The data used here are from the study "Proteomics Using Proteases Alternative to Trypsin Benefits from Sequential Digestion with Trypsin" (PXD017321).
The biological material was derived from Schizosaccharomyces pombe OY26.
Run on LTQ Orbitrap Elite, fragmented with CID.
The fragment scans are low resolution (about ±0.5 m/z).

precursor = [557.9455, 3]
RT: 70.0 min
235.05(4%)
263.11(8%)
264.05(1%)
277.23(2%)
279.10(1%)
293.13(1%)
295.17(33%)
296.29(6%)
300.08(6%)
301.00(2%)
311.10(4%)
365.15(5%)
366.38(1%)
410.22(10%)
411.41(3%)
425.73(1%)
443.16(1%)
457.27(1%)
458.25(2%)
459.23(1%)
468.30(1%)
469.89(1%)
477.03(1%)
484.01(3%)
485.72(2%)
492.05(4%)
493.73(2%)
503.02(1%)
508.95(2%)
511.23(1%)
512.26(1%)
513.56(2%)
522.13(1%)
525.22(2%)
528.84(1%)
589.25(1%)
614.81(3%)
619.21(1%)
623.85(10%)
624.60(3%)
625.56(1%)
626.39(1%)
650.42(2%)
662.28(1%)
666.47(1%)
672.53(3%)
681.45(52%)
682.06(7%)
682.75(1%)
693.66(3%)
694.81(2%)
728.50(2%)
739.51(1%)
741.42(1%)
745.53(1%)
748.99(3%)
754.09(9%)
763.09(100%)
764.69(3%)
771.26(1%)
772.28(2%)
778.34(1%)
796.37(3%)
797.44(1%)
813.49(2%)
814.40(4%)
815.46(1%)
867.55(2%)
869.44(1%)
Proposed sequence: LKERINDLTYDYE
Match confidence: confident, 99%
Modified residues: none
Molecular formula: C74H114N18O26
Calculated monoisotopic mass: 1670.8152 Da
Explained intensity: 53%
Cleavages seen: 4 of 12
Taxon: Schizosaccharomyces pombe
Observed mass: 1670.815 Da
Residues whose order the peaks leave open: L1-L8, T9-Y10
Fragment matches:
311.10  y2+
410.22  b10-H2O+++
492.05  b8++
623.85  b10++
681.45  b11++
754.09  b12-H2O++
763.09  b12++